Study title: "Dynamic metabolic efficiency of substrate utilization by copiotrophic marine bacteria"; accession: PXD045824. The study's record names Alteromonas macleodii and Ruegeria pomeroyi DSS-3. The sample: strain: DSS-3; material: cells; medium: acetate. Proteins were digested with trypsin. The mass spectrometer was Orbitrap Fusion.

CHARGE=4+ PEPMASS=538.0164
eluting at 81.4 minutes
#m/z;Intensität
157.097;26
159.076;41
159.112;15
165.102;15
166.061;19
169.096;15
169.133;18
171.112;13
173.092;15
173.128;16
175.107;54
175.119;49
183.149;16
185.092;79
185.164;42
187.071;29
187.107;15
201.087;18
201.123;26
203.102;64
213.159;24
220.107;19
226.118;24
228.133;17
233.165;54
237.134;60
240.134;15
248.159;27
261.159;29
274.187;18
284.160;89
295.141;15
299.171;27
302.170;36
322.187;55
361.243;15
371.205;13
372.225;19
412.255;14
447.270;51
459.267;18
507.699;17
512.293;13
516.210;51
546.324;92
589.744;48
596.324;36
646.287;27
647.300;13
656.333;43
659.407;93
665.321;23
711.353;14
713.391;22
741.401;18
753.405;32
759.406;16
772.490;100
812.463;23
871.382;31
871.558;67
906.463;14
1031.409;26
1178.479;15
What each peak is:
175.119,y1 +R
274.187,y2 +V
459.267,y4 +NA
596.324,y5 +H
711.353,y6 +D
871.382,y7 +C[+57.0215]
1031.409,y8 +C[+57.0215]
516.210,y8^2
1178.479,y9 +F
589.744,y9^2
646.287,y10^2 +L
237.134,b2 +VH
447.270,b4 +PL
759.406,b7 +PQS
507.699,y8-17^2
741.401,b7-18
371.205,b7-18^2
Peptide call: VHPLPQSVLFC[+57.0215]C[+57.0215]DHNAVR [99%]
Chemical formula: C93H145N29O26S2
Error: +0.4 ppm
Share of listed intensity explained: 25%
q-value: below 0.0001
Protein: Arsenate reductase (arsC-2, Q5LLF4)
Order not fixed by the main ion series: V1-H2, P3-L4, P5-S7, N15-A16
Apparently also in the isolation window: TTVILGQLTK [z=2] - b2 203.102, y2 248.159, b3 302.170, y3 361.243, y5 546.324, y6 659.407, y7 772.490, y8 871.558